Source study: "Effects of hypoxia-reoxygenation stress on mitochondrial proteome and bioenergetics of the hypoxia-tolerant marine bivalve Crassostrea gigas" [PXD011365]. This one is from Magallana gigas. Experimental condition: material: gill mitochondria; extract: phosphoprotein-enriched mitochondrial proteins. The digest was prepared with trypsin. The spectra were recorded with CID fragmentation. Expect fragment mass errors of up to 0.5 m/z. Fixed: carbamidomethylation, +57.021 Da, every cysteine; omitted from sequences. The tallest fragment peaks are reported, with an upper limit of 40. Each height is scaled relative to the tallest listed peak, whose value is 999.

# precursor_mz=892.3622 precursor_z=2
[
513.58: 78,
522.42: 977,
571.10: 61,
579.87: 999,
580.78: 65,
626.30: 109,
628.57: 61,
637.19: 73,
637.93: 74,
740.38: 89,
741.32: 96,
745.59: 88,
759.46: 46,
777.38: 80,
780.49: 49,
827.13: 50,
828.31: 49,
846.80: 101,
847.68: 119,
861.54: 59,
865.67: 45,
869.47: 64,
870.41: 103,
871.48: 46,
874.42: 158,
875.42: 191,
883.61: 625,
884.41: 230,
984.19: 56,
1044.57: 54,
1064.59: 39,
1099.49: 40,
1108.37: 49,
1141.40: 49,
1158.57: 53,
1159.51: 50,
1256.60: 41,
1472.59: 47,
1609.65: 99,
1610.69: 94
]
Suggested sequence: MYSEDDRFNCYQR - 99%
Modifications: only the fixed ones
Theoretical neutral mass: 1782.7090 Da
Bonds covered: 5 of 12
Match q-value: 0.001
Precursor neutral mass: 1782.710 Da
Order taken from the database: S3-D6, R7-F8, N9-Q12
Matched peaks: 522.42 is y7++, 579.87 is y8++ or b9++, 626.30 is b5 or y4, 740.38 is y5, 741.32 is b6, 745.59 is y11++, 827.13 is y12++, 870.41 is y6-NH3, 871.48 is y6-NH3 M+1, 883.61 is prec-H2O++, 1044.57 is b8, 1256.60 is y9-NH3, 1472.59 is y11-NH3, 1609.65 is b12, 1610.69 is b12 M+1